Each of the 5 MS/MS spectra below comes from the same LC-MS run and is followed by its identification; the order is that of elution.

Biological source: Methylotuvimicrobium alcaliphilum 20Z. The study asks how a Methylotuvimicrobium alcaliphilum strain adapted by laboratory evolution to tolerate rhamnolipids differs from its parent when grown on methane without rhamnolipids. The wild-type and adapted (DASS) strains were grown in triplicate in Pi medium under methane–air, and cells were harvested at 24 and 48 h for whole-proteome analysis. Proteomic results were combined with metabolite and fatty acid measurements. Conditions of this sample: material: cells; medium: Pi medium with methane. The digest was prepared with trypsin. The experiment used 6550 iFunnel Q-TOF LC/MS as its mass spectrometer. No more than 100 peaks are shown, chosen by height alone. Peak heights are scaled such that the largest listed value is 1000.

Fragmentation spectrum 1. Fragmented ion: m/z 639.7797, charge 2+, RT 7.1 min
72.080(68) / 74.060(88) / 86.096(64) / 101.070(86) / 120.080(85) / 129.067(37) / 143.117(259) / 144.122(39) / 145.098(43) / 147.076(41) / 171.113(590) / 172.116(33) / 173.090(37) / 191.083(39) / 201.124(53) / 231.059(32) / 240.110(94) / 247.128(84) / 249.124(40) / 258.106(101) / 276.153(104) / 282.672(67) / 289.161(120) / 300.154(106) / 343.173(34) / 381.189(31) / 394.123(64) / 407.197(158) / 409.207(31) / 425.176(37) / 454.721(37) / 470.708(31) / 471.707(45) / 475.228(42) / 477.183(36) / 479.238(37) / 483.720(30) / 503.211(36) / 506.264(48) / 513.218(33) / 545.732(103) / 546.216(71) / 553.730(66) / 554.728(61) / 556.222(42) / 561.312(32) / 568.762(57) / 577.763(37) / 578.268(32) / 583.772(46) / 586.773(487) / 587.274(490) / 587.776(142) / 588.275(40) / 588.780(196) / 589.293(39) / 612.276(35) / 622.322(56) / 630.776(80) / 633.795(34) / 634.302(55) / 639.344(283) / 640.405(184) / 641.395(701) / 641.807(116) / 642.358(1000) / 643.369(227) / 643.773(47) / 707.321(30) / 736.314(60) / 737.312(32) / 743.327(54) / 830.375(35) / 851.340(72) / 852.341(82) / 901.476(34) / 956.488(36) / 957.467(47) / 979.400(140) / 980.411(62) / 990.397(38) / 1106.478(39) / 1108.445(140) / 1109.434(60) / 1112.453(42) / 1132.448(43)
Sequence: AVEQDDDVMEK
Assignment confidence: very strong, 99%
Mods: none | Calculated mass: 1277.5445 Da | Error: +0.2 ppm
Explained peaks: 72.080: V immonium; 101.070: Q immonium; 143.117: a2; 144.122: a2 M+1; 171.113: b2; 172.116: b2 M+1; 276.153: y2; 300.154: b3; 407.197: y3; 506.264: y4; 545.732: y9-H2O++; 546.216: y9-NH3++; 630.776: prec-H2O++; 736.314: y6; 737.312: y6 M+1; 851.340: y7; 979.400: y8; 980.411: y8 M+1; 1108.445: y9; 1132.448: b10

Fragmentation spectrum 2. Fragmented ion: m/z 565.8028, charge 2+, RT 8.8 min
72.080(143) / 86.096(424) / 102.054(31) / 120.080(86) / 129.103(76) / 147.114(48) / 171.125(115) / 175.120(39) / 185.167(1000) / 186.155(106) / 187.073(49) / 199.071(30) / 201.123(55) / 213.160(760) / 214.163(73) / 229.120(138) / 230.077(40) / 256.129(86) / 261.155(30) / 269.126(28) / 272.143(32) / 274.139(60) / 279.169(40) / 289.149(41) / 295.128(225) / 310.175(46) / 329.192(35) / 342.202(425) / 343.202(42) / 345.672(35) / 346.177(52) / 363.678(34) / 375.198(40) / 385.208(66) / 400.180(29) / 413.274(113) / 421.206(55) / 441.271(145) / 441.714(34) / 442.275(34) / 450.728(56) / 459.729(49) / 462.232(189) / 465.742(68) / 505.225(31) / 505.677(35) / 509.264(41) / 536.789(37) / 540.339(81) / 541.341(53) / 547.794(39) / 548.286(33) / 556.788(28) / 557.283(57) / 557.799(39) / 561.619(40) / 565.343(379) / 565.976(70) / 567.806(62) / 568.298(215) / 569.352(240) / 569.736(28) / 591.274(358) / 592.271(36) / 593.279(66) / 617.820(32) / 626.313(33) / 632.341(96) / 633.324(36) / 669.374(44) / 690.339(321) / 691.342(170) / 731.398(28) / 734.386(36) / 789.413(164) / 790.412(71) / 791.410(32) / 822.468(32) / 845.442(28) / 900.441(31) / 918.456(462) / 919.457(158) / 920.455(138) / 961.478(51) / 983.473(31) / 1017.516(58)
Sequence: LVEVVESNNK
Assignment confidence: very strong, 99%
Mods: none | Calculated mass: 1129.5979 Da | Error: -6.1 ppm
Explained peaks: 72.080: V immonium; 86.096: L/I immonium; 102.054: E immonium; 129.103: y1-H2O; 147.114: y1; 185.167: a2; 201.123: internal VE-CO; 213.160: b2; 214.163: b2 M+1; 229.120: internal VE; 261.155: y2; 342.202: b3; 343.202: b3 M+1; 345.672: y6++; 375.198: y3; 413.274: a4; 441.271: b4; 442.275: b4 M+1; 450.728: y8-H2O++; 459.729: y8++; 462.232: y4; 509.264: y9++; 540.339: b5; 541.341: b5 M+1; 557.283: prec-NH3++; 591.274: y5; 669.374: b6; 690.339: y6; 691.342: y6 M+1; 789.413: y7; 790.412: y7 M+1; 791.410: y7 M+2; 900.441: y8-H2O; 918.456: y8; 919.457: y8 M+1; 920.455: y8 M+2; 1017.516: y9

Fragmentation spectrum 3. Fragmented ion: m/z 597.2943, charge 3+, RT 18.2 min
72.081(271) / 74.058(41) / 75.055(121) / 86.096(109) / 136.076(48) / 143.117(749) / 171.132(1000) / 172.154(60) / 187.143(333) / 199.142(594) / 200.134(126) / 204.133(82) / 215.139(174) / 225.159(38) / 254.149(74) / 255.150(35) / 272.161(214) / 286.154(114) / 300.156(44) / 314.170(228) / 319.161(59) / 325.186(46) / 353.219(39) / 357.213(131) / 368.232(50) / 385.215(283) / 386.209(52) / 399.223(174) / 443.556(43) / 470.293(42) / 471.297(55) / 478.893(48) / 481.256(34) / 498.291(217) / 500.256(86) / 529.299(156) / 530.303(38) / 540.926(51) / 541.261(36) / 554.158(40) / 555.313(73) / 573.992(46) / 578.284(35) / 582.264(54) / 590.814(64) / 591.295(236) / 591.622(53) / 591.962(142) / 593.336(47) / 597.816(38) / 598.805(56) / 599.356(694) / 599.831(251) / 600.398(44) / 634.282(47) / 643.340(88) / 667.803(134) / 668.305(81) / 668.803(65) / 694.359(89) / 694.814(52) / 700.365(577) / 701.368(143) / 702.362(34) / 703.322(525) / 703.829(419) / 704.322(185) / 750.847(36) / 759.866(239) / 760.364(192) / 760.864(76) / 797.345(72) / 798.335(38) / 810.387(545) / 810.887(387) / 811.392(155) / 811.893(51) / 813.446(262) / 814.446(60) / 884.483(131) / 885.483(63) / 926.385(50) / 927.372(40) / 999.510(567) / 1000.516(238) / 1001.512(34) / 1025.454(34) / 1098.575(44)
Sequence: GITIATAHVEYESENR
Assignment confidence: very strong, 99%
Mods: none | Calculated mass: 1788.8642 Da | Error: -1.8 ppm
Explained peaks: 72.081: V immonium; 86.096: L/I immonium; 136.076: Y immonium; 143.117: a2; 254.149: b3-H2O; 272.161: b3; 357.213: internal IATA; 591.295: prec-H2O+++; 591.622: prec-NH3+++; 634.282: y5; 667.803: y11++; 668.305: y11++ M+1; 668.803: y11++ M+2; 694.814: y12-NH3++; 703.322: y12++; 703.829: y12++ M+1; 759.866: y13++; 760.364: y13++ M+1; 760.864: y13++ M+2; 797.345: y6; 810.387: y14++; 810.887: y14++ M+1; 811.392: y14++ M+2; 811.893: y14++ M+3; 926.385: y7; 1025.454: y8

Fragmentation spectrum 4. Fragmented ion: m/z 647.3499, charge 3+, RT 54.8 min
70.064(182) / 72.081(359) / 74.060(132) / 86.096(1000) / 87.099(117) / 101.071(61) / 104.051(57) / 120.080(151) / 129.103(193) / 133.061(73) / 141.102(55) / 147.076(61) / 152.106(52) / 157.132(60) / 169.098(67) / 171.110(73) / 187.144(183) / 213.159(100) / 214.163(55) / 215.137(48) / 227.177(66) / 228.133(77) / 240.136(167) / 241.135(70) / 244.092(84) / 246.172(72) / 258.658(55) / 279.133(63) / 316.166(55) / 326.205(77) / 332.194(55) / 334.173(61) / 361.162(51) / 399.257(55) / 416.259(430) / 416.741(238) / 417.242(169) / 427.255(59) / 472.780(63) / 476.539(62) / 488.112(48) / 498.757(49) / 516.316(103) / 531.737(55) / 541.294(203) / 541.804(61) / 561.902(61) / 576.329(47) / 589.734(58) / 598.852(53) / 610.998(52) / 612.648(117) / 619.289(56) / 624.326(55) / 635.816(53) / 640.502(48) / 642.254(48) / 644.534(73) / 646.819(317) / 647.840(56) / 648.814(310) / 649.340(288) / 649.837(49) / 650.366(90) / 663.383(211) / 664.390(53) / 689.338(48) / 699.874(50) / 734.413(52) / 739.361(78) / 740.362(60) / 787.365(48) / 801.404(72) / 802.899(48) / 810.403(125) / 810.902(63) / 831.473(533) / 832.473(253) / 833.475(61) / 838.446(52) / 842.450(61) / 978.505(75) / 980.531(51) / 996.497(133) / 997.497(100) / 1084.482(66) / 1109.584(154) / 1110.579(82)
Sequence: EKPGILDQDLPAFVIER
Assignment confidence: strong, 90%
Mods: none | Calculated mass: 1939.0415 Da | Error: -7.0 ppm
Explained peaks: 70.064: P immonium; 72.081: V immonium; 86.096: L/I immonium; 87.099: L/I immonium M+1; 101.071: Q immonium; 120.080: F immonium; 169.098: b3-H2O++; 213.159: internal VI; 227.177: internal IL; 240.136: b2-H2O; 244.092: internal DQ; 258.658: y4++; 316.166: internal PAF; 332.194: y5++; 472.780: y8++; 498.757: b9++; 516.316: y4; 663.383: y5; 664.390: y5 M+1; 699.874: y12-NH3++; 734.413: y6; 831.473: y7; 832.473: y7 M+1; 833.475: y7 M+2; 978.505: b9-H2O; 996.497: b9; 997.497: b9 M+1; 1109.584: b10; 1110.579: b10 M+1

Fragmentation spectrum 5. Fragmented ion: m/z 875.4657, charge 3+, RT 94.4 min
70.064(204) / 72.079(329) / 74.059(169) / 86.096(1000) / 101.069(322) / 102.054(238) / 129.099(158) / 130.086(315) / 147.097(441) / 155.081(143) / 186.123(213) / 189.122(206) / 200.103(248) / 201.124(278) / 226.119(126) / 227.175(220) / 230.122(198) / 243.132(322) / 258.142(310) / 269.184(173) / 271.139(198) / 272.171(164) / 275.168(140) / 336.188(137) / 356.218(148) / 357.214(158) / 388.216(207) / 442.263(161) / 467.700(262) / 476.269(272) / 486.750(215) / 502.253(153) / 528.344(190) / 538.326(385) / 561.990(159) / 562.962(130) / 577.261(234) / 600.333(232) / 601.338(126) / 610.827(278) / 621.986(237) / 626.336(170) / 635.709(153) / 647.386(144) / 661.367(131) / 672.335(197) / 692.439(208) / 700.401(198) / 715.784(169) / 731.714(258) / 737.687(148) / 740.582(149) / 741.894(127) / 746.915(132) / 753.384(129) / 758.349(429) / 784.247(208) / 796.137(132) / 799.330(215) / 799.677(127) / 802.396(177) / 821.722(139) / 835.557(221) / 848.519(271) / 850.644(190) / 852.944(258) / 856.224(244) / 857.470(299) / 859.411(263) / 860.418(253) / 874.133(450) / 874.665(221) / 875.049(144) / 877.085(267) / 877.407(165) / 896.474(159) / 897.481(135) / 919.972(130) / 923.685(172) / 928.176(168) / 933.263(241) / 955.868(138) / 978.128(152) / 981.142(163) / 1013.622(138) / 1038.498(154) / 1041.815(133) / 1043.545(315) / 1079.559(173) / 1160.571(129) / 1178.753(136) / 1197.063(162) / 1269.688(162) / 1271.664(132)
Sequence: ELLTVVDSLELGLQAAIGDSPEVQK
Assignment confidence: strong, 90%
Mods: none | Calculated mass: 2623.3956 Da | Error: -7.8 ppm
Explained peaks: 70.064: P immonium; 72.079: V immonium; 74.059: y1++; 86.096: L/I immonium; 101.069: Q immonium; 102.054: a1; 130.086: y1-NH3; 243.132: b2; 258.142: y2-NH3; 271.139: internal QAA; 275.168: y2; 356.218: b3; 357.214: y3-NH3; 486.750: y9++; 538.326: b5-H2O; 600.333: y5; 601.338: y5 M+1; 802.396: y7; 857.470: b8; 859.411: y8; 860.418: y8 M+1; 1043.545: y10; 1269.688: b12